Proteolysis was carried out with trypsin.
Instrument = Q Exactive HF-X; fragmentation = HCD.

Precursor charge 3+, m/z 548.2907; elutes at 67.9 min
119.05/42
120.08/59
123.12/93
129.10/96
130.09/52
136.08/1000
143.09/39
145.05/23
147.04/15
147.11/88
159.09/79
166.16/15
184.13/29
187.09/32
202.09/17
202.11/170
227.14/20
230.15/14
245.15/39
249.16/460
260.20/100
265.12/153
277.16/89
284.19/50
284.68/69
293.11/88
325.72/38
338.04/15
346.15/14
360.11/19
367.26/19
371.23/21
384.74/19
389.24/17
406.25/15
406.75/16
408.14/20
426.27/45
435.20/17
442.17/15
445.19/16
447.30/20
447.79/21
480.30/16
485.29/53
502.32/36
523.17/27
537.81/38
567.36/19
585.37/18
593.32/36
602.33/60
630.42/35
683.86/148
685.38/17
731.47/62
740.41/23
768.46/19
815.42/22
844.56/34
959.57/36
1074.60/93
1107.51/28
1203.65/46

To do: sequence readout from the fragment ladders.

The precursor is at m/z 548.2907, its charge is 3+, and its neutral mass is 1641.850 Da.

The y series is read from the C-terminus and starts from water plus a proton (19.018):
y1 147.11: +128.09 = K
y2 260.20: +113.09 = L/I
y3 389.24: +129.04 = E
y4 502.32: +113.08 = L/I
y5 630.42: +128.10 = K
y6 731.47: +101.05 = T
y7 844.56: +113.09 = L/I
y8 959.57: +115.01 = D
y9 1074.60: +115.03 = D
y10 1203.65: +129.05 = E
From the last y ion to the intact peptide (MH+): 439.21 = a gap, not read here

So far the sequence reads [439.21 Da]EDDLTKLELK, with masses in place of the unread parts. L = Leu or Ile.

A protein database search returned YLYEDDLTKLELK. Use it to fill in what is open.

439.21: YLY, 439.211 by calculation
The whole peptide comes to 1641.850 Da, against 1641.850 measured.

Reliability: very strong
Interpreted peaks:
ion	m/z
immonium Y	136.08
a(2)	249.16
internal-YE-CO	265.12
y(11)++	683.86
y(2)	260.20
y(1)-H2O	129.10
y(9)	1074.60
b(2)	277.16
y(1)	147.11
internal-YE	293.11
y(6)	731.47
y(10)++	602.33
y(1)-NH3	130.09
y(10)	1203.65
y(9)++	537.81
y(10)-H2O++	593.32
y(8)	959.57
y(4)	502.32
y(5)	630.42
y(7)	844.56
internal-YEDD	523.17
y(12)++	740.41
y(3)-H2O	371.23
internal-YED	408.14
internal-EDD	360.11
y(3)	389.24
internal-DDLT	445.19
y(8)++	480.30
internal-TK	230.15